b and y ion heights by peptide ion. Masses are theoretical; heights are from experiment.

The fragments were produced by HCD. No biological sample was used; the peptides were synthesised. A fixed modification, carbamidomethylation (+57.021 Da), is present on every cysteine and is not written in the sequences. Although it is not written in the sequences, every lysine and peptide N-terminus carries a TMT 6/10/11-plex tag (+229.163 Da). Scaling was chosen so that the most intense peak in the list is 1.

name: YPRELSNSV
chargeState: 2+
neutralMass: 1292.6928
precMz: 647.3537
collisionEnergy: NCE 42
Ion m/z;relative abundance;assignment
118.086;0.12;y1
205.118;0.32;y2
319.161;0.02;y3
388.219;0.18;b4++
393.234;1.00;b1
406.193;0.02;y4
444.761;0.05;b5++
488.277;0.07;b6++
490.286;0.06;b2
545.298;0.16;b7++
588.814;0.11;b8++
646.387;0.03;b3
775.430;0.04;b4
804.421;0.04;y7
901.474;0.31;y8
1089.589;0.05;b7

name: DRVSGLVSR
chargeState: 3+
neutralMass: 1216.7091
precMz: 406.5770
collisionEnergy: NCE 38
Ion m/z;relative abundance;assignment
175.119;1.00;y1
181.113;0.03;y3++
237.655;0.05;y4++
251.153;0.70;b2++
262.151;0.50;y2
300.687;0.07;b3++
344.203;0.17;b4++
345.197;0.37;b1
359.216;0.06;y7++
361.219;0.88;y3
372.714;0.51;b5++
429.256;0.86;b6++
437.267;0.53;y8++
474.303;0.25;y4
478.790;0.32;b7++
522.306;0.21;b8++
531.325;0.91;y5
618.357;0.60;y6
717.425;0.18;y7
744.420;0.05;b5
857.504;0.11;b6

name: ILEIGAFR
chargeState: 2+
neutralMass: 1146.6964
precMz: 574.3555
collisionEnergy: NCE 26
Ion m/z;relative abundance;assignment
175.119;0.67;y1
322.187;0.03;y2
343.254;0.66;b1
393.224;0.03;y3
450.246;0.11;y4
456.338;0.24;b2
563.330;0.92;y5
585.381;1.00;b3
692.373;0.22;y6
698.465;0.20;b4
755.486;0.23;b5
805.457;0.73;y7
826.524;0.69;b6
973.592;0.44;b7

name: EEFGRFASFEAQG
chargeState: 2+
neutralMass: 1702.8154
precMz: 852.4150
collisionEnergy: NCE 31
Ion m/z;relative abundance;assignment
204.098;0.20;y2
275.135;0.10;y3
359.213;0.24;b1
404.178;0.02;y4
488.255;0.23;b2
498.261;0.04;b6++
533.780;0.07;b7++
551.246;0.01;y5
577.296;0.09;b8++
635.324;0.07;b3
638.278;0.01;y6
650.830;0.12;b9++
692.345;0.04;b4
715.351;1.00;b10++
750.870;0.49;b11++
814.899;0.84;b12++
848.446;0.05;b5
856.384;0.01;y8
1012.485;0.02;y9
1066.552;0.03;b7
1069.506;0.05;y10
1153.584;0.02;b8
1216.575;0.13;y11
1300.652;0.03;b9
1345.617;0.12;y12
1429.695;0.10;b10
1500.732;0.07;b11

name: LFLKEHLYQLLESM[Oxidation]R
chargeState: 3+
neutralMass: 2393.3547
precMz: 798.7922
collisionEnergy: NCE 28
Ion m/z;relative abundance;assignment
175.119;0.40;y1
343.254;0.30;b1
409.186;0.10;y3
480.836;0.20;b4++
490.323;0.10;b2
545.357;0.50;b5++
613.887;1.00;b6++
670.429;0.80;b7++
751.960;0.30;b8++
815.990;0.60;b9++
872.532;0.50;b10++
929.074;0.30;b11++
993.595;0.40;b12++
1026.561;0.20;y14++
1055.519;0.20;y8
1110.629;0.10;b14++

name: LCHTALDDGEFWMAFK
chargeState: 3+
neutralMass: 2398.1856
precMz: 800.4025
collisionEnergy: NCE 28
Ion m/z;relative abundance;assignment
343.254;0.01;b1
371.199;0.05;b4++
376.276;0.23;y1
406.718;0.07;b5++
456.254;0.03;y5++
463.260;0.05;b6++
503.285;0.01;b2
520.773;0.11;b7++
523.344;0.44;y2
529.788;0.01;y6++
578.287;0.17;b8++
594.381;0.66;y3
606.798;0.15;b9++
640.344;0.04;b3
671.319;1.00;b10++
725.422;0.56;y4
741.392;0.03;b4
744.853;0.97;b11++
812.429;0.05;b5
837.893;0.33;b12++
903.413;0.17;b13++
911.501;0.25;y5
925.513;0.04;b6
938.932;0.10;b14++
1040.540;0.02;b7
1058.569;0.07;y6
1155.567;0.02;b8
1341.631;0.03;b10
1488.699;0.03;b11

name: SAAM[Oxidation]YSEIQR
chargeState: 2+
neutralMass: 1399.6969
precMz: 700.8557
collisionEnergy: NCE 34
Ion m/z;relative abundance;assignment
175.119;1.00;y1
303.178;0.09;y2
317.202;0.48;b1
388.239;0.38;b2
416.262;0.70;y3
459.276;0.41;b3
545.304;0.12;y4
606.312;0.23;b4
632.336;0.14;y5
769.375;0.12;b5
795.400;0.20;y6
856.407;0.11;b6
942.435;0.06;y7
985.450;0.36;b7
1013.472;0.06;y8
1084.509;0.09;y9
1098.534;0.12;b8
1226.592;0.10;b9

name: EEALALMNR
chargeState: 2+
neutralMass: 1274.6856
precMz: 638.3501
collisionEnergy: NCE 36
Ion m/z;relative abundance;assignment
175.119;0.51;y1
289.162;0.07;y2
359.213;0.25;b1
420.202;0.07;y3
488.255;0.27;b2
533.286;0.07;y4
559.292;0.36;b3
604.324;0.13;y5
672.377;0.53;b4
717.408;0.10;y6
743.414;1.00;b5
788.445;0.29;y7
856.498;0.54;b6
917.487;0.28;y8
987.538;0.11;b7

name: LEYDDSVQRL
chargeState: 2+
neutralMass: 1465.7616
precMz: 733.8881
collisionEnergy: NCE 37
Ion m/z;relative abundance;assignment
132.102;0.02;y1
288.203;0.08;y2
343.254;0.35;b1
416.262;0.06;y3
472.297;0.42;b2
515.330;0.05;y4
602.362;1.00;y5
635.360;0.12;b3
668.341;0.22;b9++
717.389;0.52;y6
750.387;0.49;b4
832.416;0.07;y7
865.414;0.74;b5
952.446;0.41;b6
995.479;0.18;y8
1051.515;0.18;b7
1124.522;0.22;y9
1179.573;0.10;b8

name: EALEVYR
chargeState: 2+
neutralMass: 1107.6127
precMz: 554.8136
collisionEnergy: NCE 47
Ion m/z;relative abundance;assignment
175.119;1.00;y1
338.182;0.13;y2
359.213;0.38;b1
430.250;0.54;b2
437.251;0.21;y3
543.334;0.47;b3
566.293;0.05;y4
672.377;0.63;b4
679.377;0.03;y5
750.414;0.11;y6
771.445;0.06;b5

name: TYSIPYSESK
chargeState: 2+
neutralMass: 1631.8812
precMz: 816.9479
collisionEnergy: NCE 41
Ion m/z;relative abundance;assignment
331.218;0.51;b1
376.276;0.18;y1
463.308;0.30;y2
494.281;0.53;b2
581.313;1.00;b3
592.350;0.10;y3
679.382;0.19;y4
694.397;0.16;b4
791.450;0.01;b5
842.446;0.07;y5
939.498;0.39;y6
954.513;0.01;b6
1052.583;0.02;y7

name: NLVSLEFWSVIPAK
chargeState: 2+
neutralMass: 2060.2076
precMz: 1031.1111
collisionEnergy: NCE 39
Ion m/z;relative abundance;assignment
344.213;0.21;b1
376.276;0.25;y1
447.313;0.04;y2
457.297;0.33;b2
544.366;1.00;y3
556.366;0.30;b3
643.398;0.20;b4
657.450;0.19;y4
756.482;0.13;b5
843.550;0.08;y6
885.524;0.29;b6
1029.629;0.04;y7
1032.593;0.17;b7
1176.698;0.03;y8
1218.672;0.05;b8
1305.740;0.08;y9
1404.772;0.01;b10
1505.857;0.02;y11
1517.857;0.03;b11